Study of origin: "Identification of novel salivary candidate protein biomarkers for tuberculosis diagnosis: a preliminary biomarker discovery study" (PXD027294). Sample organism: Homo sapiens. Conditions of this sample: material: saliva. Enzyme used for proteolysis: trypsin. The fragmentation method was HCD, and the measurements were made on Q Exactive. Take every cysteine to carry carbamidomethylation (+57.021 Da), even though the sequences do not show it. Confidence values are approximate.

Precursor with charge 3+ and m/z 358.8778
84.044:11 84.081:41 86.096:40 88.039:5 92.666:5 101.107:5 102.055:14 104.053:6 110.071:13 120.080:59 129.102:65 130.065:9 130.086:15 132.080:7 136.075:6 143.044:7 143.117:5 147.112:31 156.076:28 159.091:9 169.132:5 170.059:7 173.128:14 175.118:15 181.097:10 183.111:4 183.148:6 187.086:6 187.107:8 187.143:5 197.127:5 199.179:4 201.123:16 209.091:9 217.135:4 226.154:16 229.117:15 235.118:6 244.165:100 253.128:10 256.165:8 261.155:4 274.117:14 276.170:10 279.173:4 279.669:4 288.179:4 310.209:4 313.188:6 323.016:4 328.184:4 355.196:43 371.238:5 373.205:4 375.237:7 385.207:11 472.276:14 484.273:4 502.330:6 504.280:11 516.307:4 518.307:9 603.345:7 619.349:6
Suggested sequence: FKVEVVEPK, 0.99
Molecular formula: C51H83N11O14 | Error: -0.5 ppm | Share of listed intensity explained: 55% | Bond coverage: 7 of 8 | Protein: Alpha-2-macroglobulin-like protein 1 (A2ML1, A8K2U0) | Protein positions: 219-227 | Protein's organism: Homo sapiens | Order not fixed by the main ion series: F1-K2
Matched peaks: y(2) 244.17; y(1)-H2O 129.10; immonium F 120.08; y(3)-H2O 355.20; immonium K-NH3 84.08; y(1) 147.11; y(2)-H2O 226.15; y(1)-NH3 130.09; y(4) 472.28; immonium E 102.06; immonium E-H2O 84.04; b(4) 504.28; b(2) 276.17; y(3)^2+ 187.11; b(5) 603.35; b(3) 375.24; immonium K 101.11; int(VEV) 328.18; y(3) 373.21